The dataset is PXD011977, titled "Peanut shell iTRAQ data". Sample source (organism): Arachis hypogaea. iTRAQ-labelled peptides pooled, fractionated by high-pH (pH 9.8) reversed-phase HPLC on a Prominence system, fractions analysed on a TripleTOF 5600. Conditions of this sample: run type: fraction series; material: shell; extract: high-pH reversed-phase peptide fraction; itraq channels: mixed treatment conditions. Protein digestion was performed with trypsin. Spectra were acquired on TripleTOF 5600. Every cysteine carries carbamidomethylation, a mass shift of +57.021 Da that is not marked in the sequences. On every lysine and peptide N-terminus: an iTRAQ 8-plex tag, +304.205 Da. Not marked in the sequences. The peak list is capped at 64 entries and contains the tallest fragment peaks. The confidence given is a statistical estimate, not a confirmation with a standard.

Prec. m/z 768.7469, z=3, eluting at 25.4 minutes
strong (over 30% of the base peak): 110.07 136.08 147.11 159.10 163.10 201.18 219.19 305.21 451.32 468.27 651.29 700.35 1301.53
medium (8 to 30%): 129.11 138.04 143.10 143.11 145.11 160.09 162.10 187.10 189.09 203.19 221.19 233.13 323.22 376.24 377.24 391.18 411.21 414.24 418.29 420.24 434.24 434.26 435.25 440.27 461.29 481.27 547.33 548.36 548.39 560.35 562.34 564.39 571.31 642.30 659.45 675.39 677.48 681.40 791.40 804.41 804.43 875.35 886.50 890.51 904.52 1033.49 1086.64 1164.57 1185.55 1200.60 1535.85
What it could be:
#1 EHELEDEDVVQIIK, highly likely, 90%
Modifications: only the fixed ones
Chemical formula: C87[13C]14H166N24[15N]2O34
Calculated monoisotopic mass: 2303.2470 Da
Precursor mass error: -12.2 ppm
Bond coverage: 7 of 13
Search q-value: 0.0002
Precursor neutral mass: 2303.219 Da
Stretches of unproven order: L4-D8, V9-Q11
Fragment ions:
- 110.07: immonium H
- 305.21: intact tag
- 434.26: b1
- 451.32: y1
- 564.39: y2
- 571.31: b2
- 642.30: b8-H2O++
- 651.29: b8++
- 677.48: y3
- 700.35: b3